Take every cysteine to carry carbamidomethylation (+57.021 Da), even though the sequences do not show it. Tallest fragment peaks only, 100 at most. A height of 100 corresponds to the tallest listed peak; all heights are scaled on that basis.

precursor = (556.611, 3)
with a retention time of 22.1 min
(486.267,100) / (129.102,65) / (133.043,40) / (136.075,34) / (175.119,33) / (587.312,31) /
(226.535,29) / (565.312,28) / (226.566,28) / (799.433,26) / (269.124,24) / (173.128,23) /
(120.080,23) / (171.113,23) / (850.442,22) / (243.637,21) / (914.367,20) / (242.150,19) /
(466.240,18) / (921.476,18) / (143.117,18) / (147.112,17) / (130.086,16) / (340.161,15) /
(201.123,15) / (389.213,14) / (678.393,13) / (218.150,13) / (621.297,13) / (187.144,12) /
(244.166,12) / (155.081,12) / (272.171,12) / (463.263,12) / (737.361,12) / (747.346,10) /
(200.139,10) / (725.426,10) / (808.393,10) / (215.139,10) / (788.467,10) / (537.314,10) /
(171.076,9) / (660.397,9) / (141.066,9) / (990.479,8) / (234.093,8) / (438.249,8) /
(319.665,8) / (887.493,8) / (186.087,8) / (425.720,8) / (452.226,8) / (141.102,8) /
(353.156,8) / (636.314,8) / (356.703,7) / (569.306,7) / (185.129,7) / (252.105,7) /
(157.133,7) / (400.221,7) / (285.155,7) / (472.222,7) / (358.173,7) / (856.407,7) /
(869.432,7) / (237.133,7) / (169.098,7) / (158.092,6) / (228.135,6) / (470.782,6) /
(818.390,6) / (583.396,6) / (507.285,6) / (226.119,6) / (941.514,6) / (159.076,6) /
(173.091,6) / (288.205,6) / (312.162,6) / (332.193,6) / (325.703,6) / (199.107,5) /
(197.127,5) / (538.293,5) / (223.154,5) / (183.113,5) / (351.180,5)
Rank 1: ITNHVLGDACTPGNAK - 99%
Mods: only the fixed ones | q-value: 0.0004 | Order not shown by the fragments: I1-T2, N3-H4, G7-D8
Marked peaks:
mz,ion
129.10,y1-H2O
130.09,y1-NH3
133.04,immonium C(cam)
147.11,y1
187.14,a2
197.13,b2-H2O
200.14,y2-H2O
201.12,y2-NH3
215.14,b2
218.15,y2
243.64,y5++
269.12,internal PGN
285.16,y6-H2O++
332.19,y3
340.16,internal PGNA
353.16,internal TNH
389.21,y4
425.72,b8++
438.25,a4
452.23,internal TNHV
466.24,b4
486.27,y5
537.31,a5
565.31,b5
569.31,y6-H2O
587.31,y6
678.39,b6
747.35,y7
818.39,y8
850.44,b8
921.48,b9

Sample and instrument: Recorded for this sample: material: tomb wall material. Digestion of the proteins employed trypsin. Which instrument? Orbitrap Exploris 480.